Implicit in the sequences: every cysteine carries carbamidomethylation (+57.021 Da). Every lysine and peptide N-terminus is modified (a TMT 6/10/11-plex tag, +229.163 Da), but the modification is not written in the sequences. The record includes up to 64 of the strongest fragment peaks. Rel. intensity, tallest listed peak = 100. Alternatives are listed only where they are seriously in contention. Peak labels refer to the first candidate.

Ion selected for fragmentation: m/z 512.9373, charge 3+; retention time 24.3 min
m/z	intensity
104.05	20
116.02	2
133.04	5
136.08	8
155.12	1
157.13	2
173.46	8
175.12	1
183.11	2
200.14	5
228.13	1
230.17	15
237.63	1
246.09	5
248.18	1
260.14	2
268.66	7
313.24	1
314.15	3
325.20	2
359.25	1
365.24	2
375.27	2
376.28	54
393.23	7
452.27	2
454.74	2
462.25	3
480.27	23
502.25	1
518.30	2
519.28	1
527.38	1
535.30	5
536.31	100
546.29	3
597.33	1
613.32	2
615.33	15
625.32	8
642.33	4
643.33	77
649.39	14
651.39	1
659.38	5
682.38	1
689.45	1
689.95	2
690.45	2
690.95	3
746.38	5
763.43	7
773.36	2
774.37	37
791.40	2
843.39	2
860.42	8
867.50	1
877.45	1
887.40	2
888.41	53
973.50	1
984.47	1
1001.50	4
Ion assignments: 376.28 (y1+) | 536.31 (y2+) | 268.66 (y2++) | 649.39 (y3+) | 325.20 (y3++) | 763.43 (y4+) | 393.23 (b1+) | 480.27 (b2+) | 643.33 (b3+) | 774.37 (b4+) | 888.41 (b5+) | 1001.50 (b6+) | 359.25 (y1-NH3+) | 518.30 (y2-H2O+) | 519.28 (y2-NH3+) | 260.14 (y2-NH3++) | 877.45 (y5-NH3+) | 462.25 (b2-H2O+) | 625.32 (b3-H2O+) | 984.47 (b6-NH3+) | 365.24 (a1+) | 452.27 (a2+) | 615.33 (a3+) | 860.42 (a5+) | 973.50 (a6+) | 200.14 (internal NI-CO) | 228.13 (internal NI) | 246.09 (internal MN) | 104.05 (imm M) | 133.04 (imm C(cam)) | 136.08 (imm Y) | 230.17 (tag ion)
Top hit: YSYMNICK, 0.99
Molecular formula: C63[13C]8H111N13[15N]2O18S2
Mass error: +1.2 ppm
Share of listed intensity explained: 87%
Backbone bonds with an ion: 7 of 7
Protein: Outer dense fiber protein 1 (ODF1, Q14990)
Observed mass: 1535.790 Da

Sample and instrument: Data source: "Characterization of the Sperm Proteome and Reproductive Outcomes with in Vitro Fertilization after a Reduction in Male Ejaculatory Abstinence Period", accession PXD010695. Origin (species): Homo sapiens. Sample conditions: material: sperm from semen; clinical group: normal. The enzyme used for digestion was trypsin. Peptides were fragmented with HCD and the spectra were recorded on Orbitrap Fusion.